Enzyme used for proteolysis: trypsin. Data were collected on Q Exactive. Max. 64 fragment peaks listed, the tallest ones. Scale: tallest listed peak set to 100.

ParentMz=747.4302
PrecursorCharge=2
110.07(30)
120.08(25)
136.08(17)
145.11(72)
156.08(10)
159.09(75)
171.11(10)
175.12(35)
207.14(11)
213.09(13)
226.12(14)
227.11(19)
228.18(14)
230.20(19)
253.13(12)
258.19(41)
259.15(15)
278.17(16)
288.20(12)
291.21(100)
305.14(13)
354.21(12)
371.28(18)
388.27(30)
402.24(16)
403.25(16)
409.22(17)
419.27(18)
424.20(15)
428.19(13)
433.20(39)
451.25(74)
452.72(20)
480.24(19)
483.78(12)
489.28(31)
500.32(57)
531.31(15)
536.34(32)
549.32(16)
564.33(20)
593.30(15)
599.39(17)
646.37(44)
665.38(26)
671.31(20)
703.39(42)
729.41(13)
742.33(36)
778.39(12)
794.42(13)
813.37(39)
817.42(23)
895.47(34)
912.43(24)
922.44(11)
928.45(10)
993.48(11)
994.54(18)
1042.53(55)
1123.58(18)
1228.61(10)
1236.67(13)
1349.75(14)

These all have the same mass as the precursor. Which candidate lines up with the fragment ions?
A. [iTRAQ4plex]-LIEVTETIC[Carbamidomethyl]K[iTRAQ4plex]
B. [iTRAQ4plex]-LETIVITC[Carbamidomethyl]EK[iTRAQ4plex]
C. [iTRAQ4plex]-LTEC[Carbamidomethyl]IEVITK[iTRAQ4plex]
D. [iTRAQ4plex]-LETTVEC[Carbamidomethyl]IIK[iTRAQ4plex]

[iTRAQ4plex]-LIEVTETIC[Carbamidomethyl]K[iTRAQ4plex], candidate A. b and y ions matched in the spectrum: 13 for A, 4 for B, 3 for C and 3 for D.

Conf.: 99%
Assignments:
  291.21 y1
  451.25 y2
  145.11 whole tag
  500.32 b3
  258.19 b1
  895.47 y6
  665.38 y4
  564.33 y3
  230.20 a1
  1123.58 y8
  994.54 y7
  371.28 b2
  599.39 b4
  1236.67 y9
  794.42 y5